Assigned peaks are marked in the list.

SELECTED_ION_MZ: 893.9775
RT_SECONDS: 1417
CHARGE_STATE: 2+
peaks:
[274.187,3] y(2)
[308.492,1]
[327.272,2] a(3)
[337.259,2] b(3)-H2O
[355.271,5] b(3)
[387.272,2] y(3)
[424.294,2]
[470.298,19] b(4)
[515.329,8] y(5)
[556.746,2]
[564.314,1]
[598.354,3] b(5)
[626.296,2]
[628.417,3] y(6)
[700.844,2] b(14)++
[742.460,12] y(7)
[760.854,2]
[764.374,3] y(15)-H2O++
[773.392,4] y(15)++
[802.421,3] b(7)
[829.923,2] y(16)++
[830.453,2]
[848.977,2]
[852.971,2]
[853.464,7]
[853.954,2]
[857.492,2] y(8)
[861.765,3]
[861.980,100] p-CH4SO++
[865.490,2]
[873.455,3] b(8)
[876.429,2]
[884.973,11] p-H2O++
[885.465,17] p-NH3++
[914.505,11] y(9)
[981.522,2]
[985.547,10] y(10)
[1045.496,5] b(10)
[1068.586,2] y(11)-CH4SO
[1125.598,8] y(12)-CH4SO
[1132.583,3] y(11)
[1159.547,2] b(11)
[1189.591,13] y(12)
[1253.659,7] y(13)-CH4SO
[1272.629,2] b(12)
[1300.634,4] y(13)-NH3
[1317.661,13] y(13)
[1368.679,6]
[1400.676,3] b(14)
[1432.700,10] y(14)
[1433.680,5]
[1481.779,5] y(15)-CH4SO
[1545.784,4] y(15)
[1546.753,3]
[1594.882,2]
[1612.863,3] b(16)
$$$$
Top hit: KLLDQGM[Oxidation]AGDNIGALVR, very strong, 99%
Chemical formula: C75H131N23O25S | Monoisotopic mass: 1785.9407 Da | Precursor mass error: -0.2 ppm | Intensity explained: 86%

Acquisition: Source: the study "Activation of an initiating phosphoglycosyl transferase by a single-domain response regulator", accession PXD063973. This one is from Myxococcus xanthus DK 1622. Sample details: strain: DK1622 background; material: cells. Digestion was done with trypsin. The spectra come from Orbitrap Exploris 480, and fragmentation was by HCD.